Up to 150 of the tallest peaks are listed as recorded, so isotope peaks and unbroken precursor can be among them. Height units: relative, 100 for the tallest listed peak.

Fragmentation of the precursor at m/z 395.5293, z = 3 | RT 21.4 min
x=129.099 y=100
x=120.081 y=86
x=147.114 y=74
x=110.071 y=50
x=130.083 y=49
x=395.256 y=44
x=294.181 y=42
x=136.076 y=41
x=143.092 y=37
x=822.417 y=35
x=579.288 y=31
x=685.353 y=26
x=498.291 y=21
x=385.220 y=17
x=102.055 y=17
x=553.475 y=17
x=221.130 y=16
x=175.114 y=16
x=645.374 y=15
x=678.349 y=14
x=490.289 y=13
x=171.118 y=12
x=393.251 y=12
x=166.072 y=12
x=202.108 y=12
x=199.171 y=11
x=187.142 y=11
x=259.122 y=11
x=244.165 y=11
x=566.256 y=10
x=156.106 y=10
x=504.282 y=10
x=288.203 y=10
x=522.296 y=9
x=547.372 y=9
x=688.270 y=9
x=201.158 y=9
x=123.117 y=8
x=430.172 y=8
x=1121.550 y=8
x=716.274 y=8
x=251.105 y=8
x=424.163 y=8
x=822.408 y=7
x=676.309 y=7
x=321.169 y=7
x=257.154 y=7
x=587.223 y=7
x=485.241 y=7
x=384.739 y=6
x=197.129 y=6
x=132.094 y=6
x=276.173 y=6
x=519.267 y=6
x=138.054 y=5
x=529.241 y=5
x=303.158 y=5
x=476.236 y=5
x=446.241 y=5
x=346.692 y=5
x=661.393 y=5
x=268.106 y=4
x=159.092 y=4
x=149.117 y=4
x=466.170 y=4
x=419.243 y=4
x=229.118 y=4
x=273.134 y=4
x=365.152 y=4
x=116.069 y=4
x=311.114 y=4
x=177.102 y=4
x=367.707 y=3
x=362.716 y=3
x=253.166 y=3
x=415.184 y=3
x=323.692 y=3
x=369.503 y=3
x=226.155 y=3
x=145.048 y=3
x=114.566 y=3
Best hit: NTFHYEVFK, probability 99%
Modifications: none; Precursor mass error: -0.1 ppm; Intensity explained: 38%; Backbone bonds with an ion: 7 of 8; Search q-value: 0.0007; Observed mass: 1183.566 Da; Stretches of unproven order: N1-T2
Fragment assignments:
147.114	y1
294.181	y2
393.251	y3
197.129	y3^2+
522.296	y4
685.353	y5
822.417	y6
485.241	y7^2+
276.173	y2-H2O
504.282	y4-H2O
476.236	y7-H2O^2+
430.172	internal HYE
529.241	internal HYEV
102.055	immonium E
110.071	immonium H
120.081	immonium F
136.076	immonium Y

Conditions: The protease here was trypsin.